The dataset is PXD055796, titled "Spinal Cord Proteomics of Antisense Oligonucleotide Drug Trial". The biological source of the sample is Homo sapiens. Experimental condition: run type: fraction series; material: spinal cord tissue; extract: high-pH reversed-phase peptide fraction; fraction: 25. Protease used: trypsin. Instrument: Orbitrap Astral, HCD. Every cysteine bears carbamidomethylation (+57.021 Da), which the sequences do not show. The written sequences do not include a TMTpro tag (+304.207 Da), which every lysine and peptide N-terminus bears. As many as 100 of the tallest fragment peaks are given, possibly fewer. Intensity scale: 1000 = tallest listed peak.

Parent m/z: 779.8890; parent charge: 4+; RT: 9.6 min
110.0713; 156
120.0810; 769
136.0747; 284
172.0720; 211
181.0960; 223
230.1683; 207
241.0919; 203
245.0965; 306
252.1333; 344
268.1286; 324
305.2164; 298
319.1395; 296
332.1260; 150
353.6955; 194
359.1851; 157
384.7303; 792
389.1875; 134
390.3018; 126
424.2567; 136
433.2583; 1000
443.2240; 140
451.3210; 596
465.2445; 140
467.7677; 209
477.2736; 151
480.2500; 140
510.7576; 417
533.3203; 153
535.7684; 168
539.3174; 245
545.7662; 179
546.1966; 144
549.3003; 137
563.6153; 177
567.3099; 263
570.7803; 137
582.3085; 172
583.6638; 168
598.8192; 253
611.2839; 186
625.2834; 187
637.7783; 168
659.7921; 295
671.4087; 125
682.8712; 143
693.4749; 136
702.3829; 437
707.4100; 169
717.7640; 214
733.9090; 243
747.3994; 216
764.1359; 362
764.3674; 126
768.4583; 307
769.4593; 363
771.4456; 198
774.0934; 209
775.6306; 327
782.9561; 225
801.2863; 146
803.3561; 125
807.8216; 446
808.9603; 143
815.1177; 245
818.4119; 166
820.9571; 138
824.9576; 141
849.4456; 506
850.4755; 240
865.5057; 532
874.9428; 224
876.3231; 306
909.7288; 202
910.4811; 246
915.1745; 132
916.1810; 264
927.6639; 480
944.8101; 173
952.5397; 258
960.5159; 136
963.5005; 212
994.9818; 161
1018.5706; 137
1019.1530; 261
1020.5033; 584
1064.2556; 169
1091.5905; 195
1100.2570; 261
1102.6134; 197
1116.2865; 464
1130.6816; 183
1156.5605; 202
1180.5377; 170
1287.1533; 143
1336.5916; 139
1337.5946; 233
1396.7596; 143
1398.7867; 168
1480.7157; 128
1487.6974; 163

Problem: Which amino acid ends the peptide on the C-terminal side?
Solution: It is lysine (K).

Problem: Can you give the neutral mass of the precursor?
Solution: 3115.527 Da = 4 × (m/z − 1.00728).

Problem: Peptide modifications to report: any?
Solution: Yes. To be listed: oxidation on M17.

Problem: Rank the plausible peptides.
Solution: YAYFNGCSSPTAPLSPM(ox)SPPGYK (very high)

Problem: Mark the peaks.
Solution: y1 (451.3210) | y3 (671.4087) | y4 (768.4583) | y4^2+ (384.7303) | y5 (865.5057) | y5^2+ (433.2583) | y6 (952.5397) | y8^2+ (598.8192) | y10 (1396.7596) | y11^2+ (747.3994) | b2 (539.3174) | b3 (702.3829) | b4 (849.4456) | b5 (963.5005) | b6 (1020.5033) | b7 (1180.5377) | y6-18^2+ (467.7677) | b9-18 (1336.5916) | b9-17 (1337.5946) | precursor-17^4+ (775.6306) | int PPG (252.1333) | int FNG (319.1395) | int SPM(ox) (332.1260) | int PTAPLS (567.3099) | immonium F (120.0810) | immonium Y (136.0747) | cleaved tag (305.2164)

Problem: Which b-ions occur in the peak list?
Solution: b2, b3, b4, b5, b6 and b7.